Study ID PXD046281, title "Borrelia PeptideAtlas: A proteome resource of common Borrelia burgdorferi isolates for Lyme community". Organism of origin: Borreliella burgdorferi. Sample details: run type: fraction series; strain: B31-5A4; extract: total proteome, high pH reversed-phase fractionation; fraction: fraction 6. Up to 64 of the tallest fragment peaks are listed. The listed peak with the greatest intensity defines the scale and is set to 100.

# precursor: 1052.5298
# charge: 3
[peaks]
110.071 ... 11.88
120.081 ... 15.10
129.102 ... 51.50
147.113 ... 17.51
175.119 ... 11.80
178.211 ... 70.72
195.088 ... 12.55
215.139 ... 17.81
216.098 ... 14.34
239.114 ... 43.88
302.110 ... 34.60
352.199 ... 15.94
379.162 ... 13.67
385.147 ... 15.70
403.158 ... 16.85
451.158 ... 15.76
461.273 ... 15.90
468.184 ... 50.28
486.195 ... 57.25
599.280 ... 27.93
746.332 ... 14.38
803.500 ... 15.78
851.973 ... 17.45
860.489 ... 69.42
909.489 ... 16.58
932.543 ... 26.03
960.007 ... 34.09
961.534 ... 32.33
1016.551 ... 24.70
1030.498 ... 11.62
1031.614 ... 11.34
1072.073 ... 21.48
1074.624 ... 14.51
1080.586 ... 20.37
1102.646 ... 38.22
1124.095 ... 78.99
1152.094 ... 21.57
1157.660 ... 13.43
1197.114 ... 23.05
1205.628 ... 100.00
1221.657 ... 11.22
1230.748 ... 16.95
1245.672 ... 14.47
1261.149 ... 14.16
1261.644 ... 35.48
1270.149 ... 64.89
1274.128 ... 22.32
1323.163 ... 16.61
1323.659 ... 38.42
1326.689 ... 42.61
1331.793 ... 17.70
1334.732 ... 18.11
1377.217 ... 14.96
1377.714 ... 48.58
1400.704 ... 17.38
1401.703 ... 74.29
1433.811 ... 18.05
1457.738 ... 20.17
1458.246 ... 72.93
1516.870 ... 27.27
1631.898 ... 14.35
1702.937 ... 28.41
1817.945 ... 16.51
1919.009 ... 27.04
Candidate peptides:
- (+42.01)-SN(+0.98)GTTLEYSQITDADNATKAVETLKNSIK	0.99
Mods: acetylation on the N-terminus and deamidation on N2
Chemical formula: C133H219N35O53
Theoretical neutral mass: 3154.5517 Da
Error: +5.0 ppm
Bonds covered: 20 of 28
Precursor neutral mass: 3154.568 Da
Stretches of unproven order: S1-T4, N16-A17, T23-K25, N26-I28
Peaks accounted for: y1+ (147.113); y4+ (461.273); y7+ (803.500); y8+ (932.543); y9+ (1031.614); y10+ (1102.646); y11+ (1230.748); y12+ (1331.793); y14+ (1516.870); y15+ (1631.898); y16+ (1702.937); y16++ (851.973); y17++ (909.489); y18+ (1919.009); y18++ (960.007); y19++ (1016.551); y20++ (1080.586); y21++ (1124.095); y22++ (1205.628); y23++ (1270.149); y24++ (1326.689); y25++ (1377.217); y1-H2O+ (129.102); y20-NH3++ (1072.073); y22-NH3++ (1197.114); y23-H2O++ (1261.149); y23-NH3++ (1261.644); internal-TL (215.139); internal-SQ (216.098); internal-YSQ (379.162)